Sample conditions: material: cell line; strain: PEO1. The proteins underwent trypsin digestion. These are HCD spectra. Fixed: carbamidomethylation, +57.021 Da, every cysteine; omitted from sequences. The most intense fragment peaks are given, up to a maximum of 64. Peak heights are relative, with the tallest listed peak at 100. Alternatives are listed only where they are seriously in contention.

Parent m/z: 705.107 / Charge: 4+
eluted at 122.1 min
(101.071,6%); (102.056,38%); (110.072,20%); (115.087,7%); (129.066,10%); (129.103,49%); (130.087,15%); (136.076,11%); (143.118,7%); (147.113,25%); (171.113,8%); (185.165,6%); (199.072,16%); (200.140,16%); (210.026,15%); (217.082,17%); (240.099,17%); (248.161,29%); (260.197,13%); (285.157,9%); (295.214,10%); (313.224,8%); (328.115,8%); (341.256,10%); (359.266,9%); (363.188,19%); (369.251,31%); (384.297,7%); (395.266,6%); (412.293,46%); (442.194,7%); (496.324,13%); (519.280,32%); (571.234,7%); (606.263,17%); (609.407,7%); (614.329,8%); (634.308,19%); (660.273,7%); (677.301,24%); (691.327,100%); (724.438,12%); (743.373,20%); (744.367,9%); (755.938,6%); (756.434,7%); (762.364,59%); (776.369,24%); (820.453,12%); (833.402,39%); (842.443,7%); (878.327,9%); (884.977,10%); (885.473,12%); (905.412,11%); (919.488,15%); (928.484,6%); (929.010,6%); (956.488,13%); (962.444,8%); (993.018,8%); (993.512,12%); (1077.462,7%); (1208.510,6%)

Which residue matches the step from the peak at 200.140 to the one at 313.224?
The gap amounts to 113.084; the matching residue is leucine or isoleucine (L/I) at residue mass 113.084.

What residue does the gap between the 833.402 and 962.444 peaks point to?
Gap of 129.042 observed, consistent with residue mass 129.043 for glutamate (E).

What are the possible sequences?
AKLVPSQEETKLSVEESEAAGDGVDTK
Assignment confidence: confident

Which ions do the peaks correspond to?
101.071 is imm Q, 102.056 is imm E, 129.066 is internal AG, 129.103 is y1-H2O, 130.087 is y1-NH3, 147.113 is y1, 199.072 is internal ES-H2O, 200.140 is b2, 217.082 is internal ES, 248.161 is y2, 295.214 is b3-H2O, 313.224 is b3, 341.256 is internal KLV, 363.188 is y3, 384.297 is a4, 395.266 is b4-NH3, 412.293 is b4, 442.194 is internal PSQE, 519.280 is y5, 571.234 is internal PSQEE, 634.308 is y6, 691.327 is y7, 724.438 is b7, 762.364 is y8, 820.453 is b15++, 833.402 is y9, 884.977 is b16++, 885.473 is b16++ M+1, 919.488 is b17-H2O++, 928.484 is b17++, 962.444 is y10, 993.018 is b18++, 993.512 is b18++ M+1

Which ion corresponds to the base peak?
Peak m/z 691.327 -> y7: the last 7 residues (GDGVDTK), charge 1+.

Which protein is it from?
Nuclear autoantigenic sperm protein (NASP, P49321), residues 416 to 442.